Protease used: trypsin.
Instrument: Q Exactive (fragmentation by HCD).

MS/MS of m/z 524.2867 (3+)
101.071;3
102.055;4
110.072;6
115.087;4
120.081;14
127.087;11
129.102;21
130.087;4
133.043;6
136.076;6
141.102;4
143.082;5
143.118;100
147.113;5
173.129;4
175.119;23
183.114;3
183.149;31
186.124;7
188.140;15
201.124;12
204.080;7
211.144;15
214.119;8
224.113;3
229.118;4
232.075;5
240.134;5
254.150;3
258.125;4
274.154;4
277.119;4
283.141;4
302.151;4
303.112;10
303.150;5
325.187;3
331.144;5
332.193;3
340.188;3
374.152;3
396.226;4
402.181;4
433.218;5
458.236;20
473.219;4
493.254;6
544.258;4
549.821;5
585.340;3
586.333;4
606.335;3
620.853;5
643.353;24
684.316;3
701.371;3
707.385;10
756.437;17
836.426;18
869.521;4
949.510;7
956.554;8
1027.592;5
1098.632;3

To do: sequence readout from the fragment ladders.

A precursor at m/z 524.2867 with charge 3+ means a neutral mass of 1569.838 Da.

The y-ion series, read from the C-terminus, with a start of 19.018 (water plus a proton):
y1 175.119: +156.101 = R
y ion 458.236: +283.117 = a gap (could be P + W, in either order)
y ion 586.333: +128.097 = K
y ion 643.353: +57.020 = G
y ion 756.437: +113.084 = L/I
y ion 869.521: +113.084 = L/I
y ion 956.554: +87.033 = S
y ion 1027.592: +71.038 = A
y ion 1098.632: +71.040 = A
How far from the last y ion to MH+? 472.21 = residues left unassigned

b ions in order from the N-terminus, measured from a proton (1.007):
b ion 331.144: +330.137 = residues left unassigned
b ion 402.181: +71.037 = A
b ion 473.219: +71.038 = A
b ion 544.258: +71.039 = A

From these steps alone: (330.137 Da)AAAASLLGK(283.117 Da)R. Mass does not tell L from I, so L stands for either.

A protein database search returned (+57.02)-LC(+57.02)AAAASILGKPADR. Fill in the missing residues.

Gap 330.137 -> (+57.02)-LC(+57.02) (330.136)
Gap 283.117 -> PAD (283.117)
Whole peptide: calculated 1569.830 Da, measured 1569.838.

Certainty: 85%
Labelled peaks: internal AA-CO 115.087 | Imm-C(cam) 133.043 | internal AA 143.082 | a1 143.118 | internal SI-CO 173.129 | y1 175.119 | internal SI-H2O 183.114 | internal GK 186.124 | internal SI 201.124 | internal C(+57.02)A-CO 204.080 | internal AAA 214.119 | internal C(+57.02)A 232.075 | internal C(+57.02)AA 303.112 | a2 303.150 | b2 331.144 | internal C(+57.02)AAA 374.152 | b3 402.181 | y4 458.236 | b4 473.219 | b5 544.258 | y11++ 549.821 | y12++ 585.340 | y5 586.333 | y13++ 620.853 | y6 643.353 | b7-H2O 684.316 | y7 756.437 | y8 869.521 | y9 956.554 | y10 1027.592 | y11 1098.632